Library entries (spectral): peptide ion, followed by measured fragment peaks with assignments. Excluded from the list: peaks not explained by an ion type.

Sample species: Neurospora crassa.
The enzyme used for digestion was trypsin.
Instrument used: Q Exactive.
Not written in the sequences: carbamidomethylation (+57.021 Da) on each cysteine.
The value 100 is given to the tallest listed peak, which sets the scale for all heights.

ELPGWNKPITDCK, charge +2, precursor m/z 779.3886
129.102	44	y1-H2O
130.087	11	y1-NH3
133.043	10	imm C(cam)
147.113	23	y1
155.081	15	int. PG
159.091	38	imm W
215.139	72	a2
243.144	10	int. NK
289.132	13	y2-H2O
290.117	8	y2-NH3
307.143	100	y2
341.162	20	int. PGW
422.170	14	y3
427.215	11	int. PITD
455.202	23	int. PGWN
523.217	27	y4
583.298	30	int. PGWNK
649.817	11	y11-NH3++
658.327	56	y11++
715.342	11	y6-H2O
733.353	90	y6
861.450	15	y7
975.490	16	y8
1218.585	10	y10
1315.651	12	y11
Reliability: very strong

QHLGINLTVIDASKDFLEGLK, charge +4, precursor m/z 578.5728
101.071	24	a1
110.071	70	imm H
120.081	74	imm F
129.102	100	y1-H2O
130.086	41	y1-NH3
147.113	59	y1
173.128	90	int. TV-CO
183.113	22	int. TV-H2O
201.123	61	int. TV
229.118	24	int. ID
248.114	28	b2-H2O
249.098	65	b2-NH3
266.125	38	b2
317.218	41	y3
379.206	21	b3
418.219	20	b4-H2O
419.203	36	b4-NH3
446.263	24	y4
549.318	20	b5
554.304	28	y10++
611.819	54	y11++
645.346	27	b6-H2O
646.334	54	b6-NH3
663.356	58	b6
668.361	50	y12++
706.415	22	y6
717.896	26	y13++
821.439	46	y7
1036.569	24	y9
1222.627	38	y11
Reliability: very strong

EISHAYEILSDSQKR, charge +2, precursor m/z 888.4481
110.071	68	imm H
136.076	62	imm Y
175.119	100	y1
197.103	19	int. SH-CO
215.138	19	a2
225.098	37	int. SH
296.135	34	int. SHA
364.150	23	int. AYE
449.213	50	b4-H2O
467.226	26	b4
510.266	19	a5
518.304	57	y4
520.250	24	b5-H2O
538.263	33	b5
720.360	30	y6
833.443	52	y7
946.534	39	y8
1075.571	45	y9
1238.634	77	y10
1309.669	66	y11
Reliability: very strong